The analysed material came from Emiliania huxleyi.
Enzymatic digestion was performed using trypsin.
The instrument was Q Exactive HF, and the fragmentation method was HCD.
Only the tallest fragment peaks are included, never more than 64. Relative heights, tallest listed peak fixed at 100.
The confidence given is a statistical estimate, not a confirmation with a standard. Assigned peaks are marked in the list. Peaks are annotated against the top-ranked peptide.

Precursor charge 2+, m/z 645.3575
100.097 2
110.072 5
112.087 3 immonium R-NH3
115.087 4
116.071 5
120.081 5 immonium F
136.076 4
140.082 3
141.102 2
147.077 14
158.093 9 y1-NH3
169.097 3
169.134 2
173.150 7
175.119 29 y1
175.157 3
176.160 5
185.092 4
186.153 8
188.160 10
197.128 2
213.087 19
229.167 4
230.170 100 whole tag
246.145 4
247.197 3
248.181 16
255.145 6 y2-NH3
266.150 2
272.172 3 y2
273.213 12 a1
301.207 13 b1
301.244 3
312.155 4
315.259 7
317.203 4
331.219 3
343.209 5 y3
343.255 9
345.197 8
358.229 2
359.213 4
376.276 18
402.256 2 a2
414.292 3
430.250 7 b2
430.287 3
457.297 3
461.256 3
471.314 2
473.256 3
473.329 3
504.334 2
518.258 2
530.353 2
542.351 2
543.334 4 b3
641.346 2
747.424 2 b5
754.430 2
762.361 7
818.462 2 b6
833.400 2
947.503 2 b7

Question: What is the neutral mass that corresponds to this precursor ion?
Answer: Mass (neutral) 1288.700 Da, computed as (m/z − 1.00728) × 2.

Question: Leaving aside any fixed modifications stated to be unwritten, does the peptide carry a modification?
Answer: Yes, it is modified: a TMT 6/10/11-plex tag on the N-terminus.

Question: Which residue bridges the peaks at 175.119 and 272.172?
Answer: Observed difference: 97.053. Matching residue: proline (P). Residue mass: 97.053.

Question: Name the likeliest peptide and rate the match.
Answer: [+229.1629]-AELFGAEAPR (prob. 0.99)

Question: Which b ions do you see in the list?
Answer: b1, b2, b3, b5, b6 and b7.

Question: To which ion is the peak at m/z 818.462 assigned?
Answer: It is b6 at m/z 818.462: the first 6 residues (AELFGA), charge 1+.

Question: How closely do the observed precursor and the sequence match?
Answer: The calculated m/z equals 645.3562; accordingly, the error equals +2.0 ppm.

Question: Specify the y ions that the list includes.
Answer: y1, y2 and y3.